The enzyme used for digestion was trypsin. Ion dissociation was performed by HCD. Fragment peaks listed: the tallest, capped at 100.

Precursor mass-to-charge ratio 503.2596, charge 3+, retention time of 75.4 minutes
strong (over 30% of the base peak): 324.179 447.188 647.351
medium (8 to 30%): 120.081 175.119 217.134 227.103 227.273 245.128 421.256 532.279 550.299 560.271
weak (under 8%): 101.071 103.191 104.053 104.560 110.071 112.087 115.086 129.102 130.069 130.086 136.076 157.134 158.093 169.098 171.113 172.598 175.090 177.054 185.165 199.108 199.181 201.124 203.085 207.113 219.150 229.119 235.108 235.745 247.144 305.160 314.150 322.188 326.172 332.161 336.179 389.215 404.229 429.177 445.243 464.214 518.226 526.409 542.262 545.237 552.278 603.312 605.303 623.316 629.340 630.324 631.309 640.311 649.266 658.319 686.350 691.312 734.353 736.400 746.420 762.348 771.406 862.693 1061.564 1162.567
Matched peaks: 175.119 y(1), 322.188 y(2), 421.256 y(3), 550.299 y(4), 647.351 y(5), 324.179 y(5)++, 746.420 y(6), 1061.564 y(9), 203.085 b(2), 649.266 b(6), 762.348 b(7), 158.093 y(1)-NH3, 305.160 y(2)-NH3, 404.229 y(3)-NH3, 629.340 y(5)-H2O, 630.324 y(5)-NH3, 175.090 a(2), 734.353 a(7), 169.098 int AP, 199.108 int PE-CO, 201.124 int DL-CO, 207.113 int FS-CO, 217.134 int PF-CO, 219.150 int VF-CO, 227.103 int PE, 229.119 int DL, 235.108 int FS, 245.128 int PF, 247.144 int VF, 314.150 int PFS-H2O, 326.172 int VPE, 332.161 int PFS, 447.188 int PFSD, 560.271 int PFSDL, 104.053 imm M, 112.087 imm R-NH3, 120.081 imm F
Match: MAPFSDLVPEVFR
Estimated probability: 99%
Formula: C70H106N16O19S
Calculated mass: 1506.7541 Da
Precursor mass error: +1.9 ppm
Bonds covered: 9 of 12
Neutral mass: 1506.757 Da
Residues whose order the peaks leave open: M1-A2, P3-F4, S5-D6